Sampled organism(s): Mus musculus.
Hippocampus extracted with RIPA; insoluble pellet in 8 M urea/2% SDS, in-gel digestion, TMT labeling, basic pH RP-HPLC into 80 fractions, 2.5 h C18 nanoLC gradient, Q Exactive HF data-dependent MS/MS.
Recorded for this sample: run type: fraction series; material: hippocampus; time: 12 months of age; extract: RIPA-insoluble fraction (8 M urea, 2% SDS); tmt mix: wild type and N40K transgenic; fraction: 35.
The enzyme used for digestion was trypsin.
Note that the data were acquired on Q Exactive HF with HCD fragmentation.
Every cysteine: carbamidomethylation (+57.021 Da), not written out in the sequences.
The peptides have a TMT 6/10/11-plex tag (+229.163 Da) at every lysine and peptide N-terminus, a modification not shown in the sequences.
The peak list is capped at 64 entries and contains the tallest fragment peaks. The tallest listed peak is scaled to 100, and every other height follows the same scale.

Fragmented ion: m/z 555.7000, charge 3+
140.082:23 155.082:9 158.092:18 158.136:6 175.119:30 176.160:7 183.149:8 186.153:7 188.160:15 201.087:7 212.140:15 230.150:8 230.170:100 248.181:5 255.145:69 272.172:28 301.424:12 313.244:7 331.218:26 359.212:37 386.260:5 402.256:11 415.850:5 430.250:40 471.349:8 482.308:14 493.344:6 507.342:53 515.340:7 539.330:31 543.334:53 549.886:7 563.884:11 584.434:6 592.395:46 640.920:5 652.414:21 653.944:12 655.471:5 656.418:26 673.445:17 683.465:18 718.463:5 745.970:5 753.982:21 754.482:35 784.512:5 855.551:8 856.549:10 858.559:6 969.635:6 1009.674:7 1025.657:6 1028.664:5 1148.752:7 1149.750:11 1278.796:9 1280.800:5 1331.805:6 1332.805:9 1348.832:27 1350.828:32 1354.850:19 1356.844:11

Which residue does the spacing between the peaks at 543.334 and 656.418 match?
The spacing comes out at 113.084. That corresponds to leucine or isoleucine (L/I), residue mass 113.084.

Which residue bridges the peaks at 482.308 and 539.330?
The separation is 57.022, consistent with glycine (G) at residue mass 57.021.

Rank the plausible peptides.
- EALLKLGPLPR: 0.99

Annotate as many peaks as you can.
int. GP = 155.082, y1-NH3 = 158.092, y1 = 175.119, cleaved tag = 230.170, y2-NH3 = 255.145, y2 = 272.172, a1 = 331.218, b1 = 359.212, a2 = 402.256, b2 = 430.250, int. LK = 471.349, y4 = 482.308, b5^2+ = 507.342, a3 = 515.340, y5 = 539.330, b3 = 543.334, b6^2+ = 563.884, int. LLK = 584.434, b7^2+ = 592.395, b8^2+ = 640.920, y6 = 652.414, y10^2+ = 653.944, int. ALLK = 655.471, b4 = 656.418, y7 = 1009.674

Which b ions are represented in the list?
b1, b2, b3, b4, b5, b6, b7 and b8.

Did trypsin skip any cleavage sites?
No cut occurred after K5, so the count is 1.

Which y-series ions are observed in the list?
y1, y2, y4, y5, y6, y7 and y10.

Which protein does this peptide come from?
Ras/Rap GTPase-activating protein SynGAP (Syngap1, F6SEU4), residues 706 to 716.